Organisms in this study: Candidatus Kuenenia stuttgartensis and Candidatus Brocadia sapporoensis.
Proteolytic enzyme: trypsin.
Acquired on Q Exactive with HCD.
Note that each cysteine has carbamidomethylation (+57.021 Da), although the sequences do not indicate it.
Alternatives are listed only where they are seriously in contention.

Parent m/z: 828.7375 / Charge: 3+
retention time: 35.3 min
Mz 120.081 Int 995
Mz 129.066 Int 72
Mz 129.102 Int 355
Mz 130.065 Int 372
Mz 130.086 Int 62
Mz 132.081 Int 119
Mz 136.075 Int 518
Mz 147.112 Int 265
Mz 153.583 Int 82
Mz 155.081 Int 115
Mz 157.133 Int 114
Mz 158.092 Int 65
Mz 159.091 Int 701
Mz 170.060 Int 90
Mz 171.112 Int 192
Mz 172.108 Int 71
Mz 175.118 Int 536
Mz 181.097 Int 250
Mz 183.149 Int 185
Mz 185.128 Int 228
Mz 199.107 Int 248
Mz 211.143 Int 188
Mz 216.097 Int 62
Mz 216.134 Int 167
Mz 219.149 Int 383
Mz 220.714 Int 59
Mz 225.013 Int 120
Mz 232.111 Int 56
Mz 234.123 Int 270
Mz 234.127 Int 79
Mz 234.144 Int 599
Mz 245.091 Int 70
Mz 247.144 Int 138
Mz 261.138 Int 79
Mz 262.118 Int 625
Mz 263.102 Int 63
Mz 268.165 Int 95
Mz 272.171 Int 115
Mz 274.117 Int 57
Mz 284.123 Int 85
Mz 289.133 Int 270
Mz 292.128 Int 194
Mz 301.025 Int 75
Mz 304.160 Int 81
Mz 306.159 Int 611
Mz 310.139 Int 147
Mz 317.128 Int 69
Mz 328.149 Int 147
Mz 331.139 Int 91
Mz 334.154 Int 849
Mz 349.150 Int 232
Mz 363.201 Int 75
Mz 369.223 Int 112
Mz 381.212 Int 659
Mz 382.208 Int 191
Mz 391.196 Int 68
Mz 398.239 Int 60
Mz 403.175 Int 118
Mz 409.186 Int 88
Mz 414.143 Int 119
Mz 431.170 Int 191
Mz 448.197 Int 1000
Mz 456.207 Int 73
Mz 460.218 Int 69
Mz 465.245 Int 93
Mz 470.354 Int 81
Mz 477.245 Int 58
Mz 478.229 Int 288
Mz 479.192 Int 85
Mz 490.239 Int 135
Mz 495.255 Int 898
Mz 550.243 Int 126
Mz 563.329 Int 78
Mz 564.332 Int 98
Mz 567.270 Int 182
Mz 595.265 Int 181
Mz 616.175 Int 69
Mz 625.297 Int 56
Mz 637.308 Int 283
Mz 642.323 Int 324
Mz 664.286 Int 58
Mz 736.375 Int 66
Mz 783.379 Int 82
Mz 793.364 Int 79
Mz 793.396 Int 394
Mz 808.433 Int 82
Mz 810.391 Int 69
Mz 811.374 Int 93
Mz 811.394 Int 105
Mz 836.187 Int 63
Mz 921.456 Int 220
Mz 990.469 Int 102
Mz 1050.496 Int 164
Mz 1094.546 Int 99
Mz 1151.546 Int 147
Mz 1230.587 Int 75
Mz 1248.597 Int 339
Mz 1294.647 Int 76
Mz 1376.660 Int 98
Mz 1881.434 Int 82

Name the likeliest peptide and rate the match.
VFPGLNTTFMGAPTEQGVFWER
Assignment confidence: 99%

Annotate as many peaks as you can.
y1 175.118, y2 304.160, y3 490.239, y4 637.308, y5 736.375, y6 793.396, y7 921.456, y8 1050.496, y9 1151.546, y10 1248.597, y12 1376.660, b2 247.144, y1-NH3 158.092, y9-H2O++ 567.270, y10-H2O 1230.587, a2 219.149, internal-PGL 268.165, internal-PTE-H2O 310.139, internal-PTE 328.149, internal-PGLN 382.208, internal-PTEQ 456.207, imm(F) 120.081, imm(W) 159.091

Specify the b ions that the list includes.
b2.